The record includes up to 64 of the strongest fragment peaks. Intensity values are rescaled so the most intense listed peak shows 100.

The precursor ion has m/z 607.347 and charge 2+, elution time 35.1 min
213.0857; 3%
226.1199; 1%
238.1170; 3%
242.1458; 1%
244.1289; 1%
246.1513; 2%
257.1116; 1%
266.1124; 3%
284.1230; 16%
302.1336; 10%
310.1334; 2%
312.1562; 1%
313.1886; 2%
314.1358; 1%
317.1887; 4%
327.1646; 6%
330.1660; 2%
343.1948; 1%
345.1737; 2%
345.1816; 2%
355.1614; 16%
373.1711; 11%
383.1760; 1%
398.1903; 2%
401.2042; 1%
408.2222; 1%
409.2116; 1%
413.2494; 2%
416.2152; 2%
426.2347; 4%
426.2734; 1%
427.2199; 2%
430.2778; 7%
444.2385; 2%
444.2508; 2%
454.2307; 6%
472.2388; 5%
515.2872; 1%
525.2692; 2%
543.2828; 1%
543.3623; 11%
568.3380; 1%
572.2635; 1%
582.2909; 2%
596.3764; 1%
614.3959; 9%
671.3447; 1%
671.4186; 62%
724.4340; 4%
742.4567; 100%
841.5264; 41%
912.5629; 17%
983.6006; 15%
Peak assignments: 213.0857 b2-H2O, 226.1199 internal TAA-H2O, 244.1289 internal TAA, 246.1513 y2, 284.1230 b3-H2O, 302.1336 b3, 313.1886 internal AAVA, 317.1887 y3, 343.1948 internal TAAV, 345.1737 a4, 355.1614 b4-H2O, 373.1711 b4, 413.2494 y4-NH3, 430.2778 y4, 454.2307 b5-H2O, 472.2388 b5, 525.2692 b6-H2O, 543.2828 b6, 543.3623 y5, 582.2909 b7-H2O, 614.3959 y6, 671.3447 b8, 671.4186 y7, 742.4567 y8, 841.5264 y9, 912.5629 y10, 983.6006 y11
Assignment: ETAAVAGAILAAR (0.99)
Explained intensity: 87%; Backbone bonds with an ion: 10 of 12; Source protein: Nicotinate-nucleotide--dimethylbenzimidazole phosphoribosyltransferase (CCNA_01367, A0A0H3C745); Taxon: Caulobacter vibrioides

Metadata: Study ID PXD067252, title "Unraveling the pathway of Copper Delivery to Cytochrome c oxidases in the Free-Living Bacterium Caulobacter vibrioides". The sample was taken from Caulobacter vibrioides NA1000. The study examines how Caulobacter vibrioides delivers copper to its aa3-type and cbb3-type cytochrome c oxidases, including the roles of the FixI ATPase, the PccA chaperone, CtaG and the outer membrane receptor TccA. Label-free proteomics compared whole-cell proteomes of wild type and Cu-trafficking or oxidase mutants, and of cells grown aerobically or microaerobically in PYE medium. The sample: strain: NA1000; material: whole cells. The peptides result from digestion with trypsin. For these measurements the instrument was timsTOF Pro.